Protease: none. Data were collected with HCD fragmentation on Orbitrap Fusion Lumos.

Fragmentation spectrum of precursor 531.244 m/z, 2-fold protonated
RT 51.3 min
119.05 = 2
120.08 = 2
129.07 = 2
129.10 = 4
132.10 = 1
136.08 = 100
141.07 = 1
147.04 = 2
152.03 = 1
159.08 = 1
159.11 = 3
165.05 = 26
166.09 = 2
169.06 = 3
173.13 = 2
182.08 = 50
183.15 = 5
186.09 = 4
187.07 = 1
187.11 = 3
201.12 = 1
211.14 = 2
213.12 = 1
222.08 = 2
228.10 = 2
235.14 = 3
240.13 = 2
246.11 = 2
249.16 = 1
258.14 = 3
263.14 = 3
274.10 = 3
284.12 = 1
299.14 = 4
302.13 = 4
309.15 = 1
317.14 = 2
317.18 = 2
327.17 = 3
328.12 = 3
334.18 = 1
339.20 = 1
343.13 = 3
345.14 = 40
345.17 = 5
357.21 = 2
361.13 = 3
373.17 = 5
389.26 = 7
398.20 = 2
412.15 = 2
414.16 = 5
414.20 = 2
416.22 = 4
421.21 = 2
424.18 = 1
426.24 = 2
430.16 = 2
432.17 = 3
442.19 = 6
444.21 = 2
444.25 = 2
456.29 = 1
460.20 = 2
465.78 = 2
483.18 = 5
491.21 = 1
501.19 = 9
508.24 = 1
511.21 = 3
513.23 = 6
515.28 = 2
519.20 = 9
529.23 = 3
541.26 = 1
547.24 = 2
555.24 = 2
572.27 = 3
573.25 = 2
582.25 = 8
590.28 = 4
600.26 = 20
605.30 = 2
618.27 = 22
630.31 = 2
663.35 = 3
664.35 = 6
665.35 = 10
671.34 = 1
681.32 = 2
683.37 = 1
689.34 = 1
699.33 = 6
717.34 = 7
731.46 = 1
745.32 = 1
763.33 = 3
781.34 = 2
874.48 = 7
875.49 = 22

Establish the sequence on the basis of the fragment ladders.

The precursor ion at m/z 531.244 carries charge 2+, so its neutral mass is 1060.473 Da.

For the y series, read from the C-terminus and start from water plus a proton (19.018):
y1 182.08: +163.06 = Y
y2 345.14: +163.06 = Y
y3 444.21: +99.07 = V
Subtracting the last y ion from MH+: 617.27 = a gap, left open

b-ion ladder, read starting at the N-terminus, from a single proton (1.007):
b2 187.11: +186.10 = a gap consistent with S + V
b3 302.13: +115.02 = D
b4 373.17: +71.04 = A
b5 460.20: +87.03 = S
b6 547.24: +87.04 = S
b7 618.27: +71.03 = A
b8 717.34: +99.07 = V
Beyond the last b ion, up to the whole peptide (MH+, less water): 326.13 = a mass that would fit Y + Y

Reading, N- to C-terminus: [186.10 Da]DASSAVYY (unresolved stretches are given as masses).

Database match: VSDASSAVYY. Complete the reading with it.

- VS: calculated 186.100, observed 186.10
Peptide mass: 1060.471 Da (calculated).

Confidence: 0.99
Marked peaks: 136.08 [immonium Y], 141.07 [int. AS-H2O], 159.08 [int. AS], 159.11 [a2], 182.08 [y1], 187.07 [int. DA], 187.11 [b2], 228.10 [int. ASS-H2O], 235.14 [int. VY-CO], 240.13 [int. SAV-H2O], 246.11 [int. ASS], 258.14 [int. SAV], 263.14 [int. VY], 274.10 [int. SDA], 284.12 [b3-H2O], 302.13 [b3], 317.14 [int. ASSA], 334.18 [int. AVY], 345.14 [y2], 345.17 [a4], 361.13 [int. SDAS], 373.17 [b4], 421.21 [int. SAVY], 442.19 [b5-H2O], 444.21 [y3], 460.20 [b5], 529.23 [b6-H2O], 547.24 [b6], 590.28 [a7], 600.26 [b7-H2O], 618.27 [b7], 689.34 [a8], 699.33 [b8-H2O], 717.34 [b8]